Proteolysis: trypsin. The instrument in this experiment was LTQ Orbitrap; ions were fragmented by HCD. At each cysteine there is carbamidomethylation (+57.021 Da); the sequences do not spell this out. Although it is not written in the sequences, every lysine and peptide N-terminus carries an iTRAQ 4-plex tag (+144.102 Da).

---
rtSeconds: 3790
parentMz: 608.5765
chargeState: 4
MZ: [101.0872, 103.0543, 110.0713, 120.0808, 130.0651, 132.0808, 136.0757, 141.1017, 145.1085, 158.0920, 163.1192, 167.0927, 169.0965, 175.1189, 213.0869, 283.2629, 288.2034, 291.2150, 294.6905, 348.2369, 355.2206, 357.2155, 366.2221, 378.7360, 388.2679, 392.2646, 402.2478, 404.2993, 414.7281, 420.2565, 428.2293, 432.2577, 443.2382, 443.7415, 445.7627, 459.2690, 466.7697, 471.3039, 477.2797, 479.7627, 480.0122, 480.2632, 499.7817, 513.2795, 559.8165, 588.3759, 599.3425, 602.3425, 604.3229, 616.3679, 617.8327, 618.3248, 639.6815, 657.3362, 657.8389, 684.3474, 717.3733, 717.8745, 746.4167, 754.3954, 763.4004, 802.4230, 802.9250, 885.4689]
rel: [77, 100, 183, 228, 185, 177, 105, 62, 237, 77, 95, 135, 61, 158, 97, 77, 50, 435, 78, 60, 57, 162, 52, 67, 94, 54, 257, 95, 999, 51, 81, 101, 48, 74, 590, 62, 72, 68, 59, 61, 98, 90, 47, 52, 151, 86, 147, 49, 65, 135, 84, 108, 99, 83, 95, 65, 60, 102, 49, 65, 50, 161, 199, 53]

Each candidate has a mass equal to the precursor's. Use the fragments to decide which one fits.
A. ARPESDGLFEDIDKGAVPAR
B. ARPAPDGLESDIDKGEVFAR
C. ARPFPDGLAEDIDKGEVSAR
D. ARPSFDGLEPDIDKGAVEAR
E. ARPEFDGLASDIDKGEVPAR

Answer C: ARPFPDGLAEDIDKGEVSAR. Matched b and y fragment ions: 1 for A, 2 for B, 14 for C, 1 for D and 1 for E.

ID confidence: confident, 99%
What each peak is: 175.1189 [y1] | 432.2577 [y4] | 618.3248 [y6] | 445.7627 [y7++] | 559.8165 [y9++] | 717.3733 [y12++] | 802.4230 [y14++] | 616.3679 [b4] | 357.2155 [b5++] | 414.7281 [b6++] | 885.4689 [b7] | 443.2382 [b7++] | 499.7817 [b8++] | 657.3362 [b11++] | 158.0920 [y1-NH3] | 355.2206 [b2-NH3] | 599.3425 [b4-NH3] | 588.3759 [a4] | 604.3229 [p-NH3++++] | 213.0869 [int. PD] | 459.2690 [int. KGE] | 120.0808 [imm(F)] | 145.1085 [whole tag] | 657.8389 [b11++ M+1] | 717.8745 [y12++ M+1] | 802.9250 [y14++ M+1]